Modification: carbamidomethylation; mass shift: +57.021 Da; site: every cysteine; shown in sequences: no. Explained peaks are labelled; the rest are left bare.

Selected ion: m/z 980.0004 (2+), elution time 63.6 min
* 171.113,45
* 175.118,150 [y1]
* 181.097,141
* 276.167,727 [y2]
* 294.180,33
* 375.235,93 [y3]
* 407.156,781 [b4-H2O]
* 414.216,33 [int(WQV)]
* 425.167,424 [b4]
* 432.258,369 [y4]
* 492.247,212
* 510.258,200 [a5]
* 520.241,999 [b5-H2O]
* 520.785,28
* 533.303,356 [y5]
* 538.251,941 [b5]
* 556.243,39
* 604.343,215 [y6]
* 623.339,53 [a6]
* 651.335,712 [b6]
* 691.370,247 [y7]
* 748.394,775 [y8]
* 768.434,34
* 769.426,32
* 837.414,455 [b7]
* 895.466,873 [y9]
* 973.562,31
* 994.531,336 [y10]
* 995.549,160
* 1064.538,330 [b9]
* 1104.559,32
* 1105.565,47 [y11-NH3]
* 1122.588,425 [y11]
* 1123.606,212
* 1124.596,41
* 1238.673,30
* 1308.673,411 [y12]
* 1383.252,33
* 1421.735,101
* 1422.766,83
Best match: [Gln->pyro-Glu]-QDPTLLWQVFGSATGVTR (prob. 99%)
Calculated mass: 1957.9898 Da
Precursor error: -1.8 ppm
Explained intensity: 89%
Backbone bonds with an ion: 14 of 17
Protein match: Voltage-dependent calcium channel subunit alpha-2/delta-2 (CACNA2D2, Q9NY47)
Protein positions: 241-258
Protein's organism: Homo sapiens
Precursor neutral mass: 1957.986 Da
Order not shown by the fragments: Q1-T4

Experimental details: Sample species: Homo sapiens. The protease here was trypsin. Peptides were fragmented with HCD.